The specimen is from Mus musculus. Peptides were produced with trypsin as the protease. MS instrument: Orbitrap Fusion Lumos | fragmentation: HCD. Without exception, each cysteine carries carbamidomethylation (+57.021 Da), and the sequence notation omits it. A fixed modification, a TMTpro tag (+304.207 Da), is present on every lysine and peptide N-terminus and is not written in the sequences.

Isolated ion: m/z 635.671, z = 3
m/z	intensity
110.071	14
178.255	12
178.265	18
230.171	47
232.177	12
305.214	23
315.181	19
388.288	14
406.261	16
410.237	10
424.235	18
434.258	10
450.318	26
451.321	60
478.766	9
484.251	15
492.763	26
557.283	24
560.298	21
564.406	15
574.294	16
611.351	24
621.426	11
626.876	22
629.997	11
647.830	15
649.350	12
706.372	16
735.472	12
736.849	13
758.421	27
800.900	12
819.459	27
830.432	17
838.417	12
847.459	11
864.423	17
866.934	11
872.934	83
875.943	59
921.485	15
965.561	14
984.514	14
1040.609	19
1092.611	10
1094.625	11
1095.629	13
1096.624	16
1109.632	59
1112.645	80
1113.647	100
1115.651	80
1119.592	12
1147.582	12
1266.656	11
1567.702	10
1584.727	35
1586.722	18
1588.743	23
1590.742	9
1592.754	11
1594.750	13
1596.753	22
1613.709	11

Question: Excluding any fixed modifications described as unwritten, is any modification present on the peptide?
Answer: No modifications to list.

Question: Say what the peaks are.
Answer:
| m/z | ion |
|---|---|
| 110.071 | imm H |
| 305.214 | tag ion |
| 424.235 | b4 2+ |
| 451.321 | y1 |
| 484.251 | b5-NH3 2+ |
| 492.763 | b5 2+ |
| 574.294 | b6 2+ |
| 611.351 | y2 |
| 629.997 | precursor-NH3 3+ |
| 647.830 | b7 2+ |
| 758.421 | y3 |
| 830.432 | b4-NH3 |
| 847.459 | b4 |
| 921.485 | y4 |
| 984.514 | b5 |
| 1119.592 | a6 |
| 1147.582 | b6 |

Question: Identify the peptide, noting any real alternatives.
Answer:
  QREEHYFCK 0.99

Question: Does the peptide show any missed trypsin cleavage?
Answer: 1 missed, following R2.

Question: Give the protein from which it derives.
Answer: ADP-ribose glycohydrolase MACROD1 (Macrod1, Q922B1), residues 107 to 115.

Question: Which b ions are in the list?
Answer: b4, b5, b6 and b7.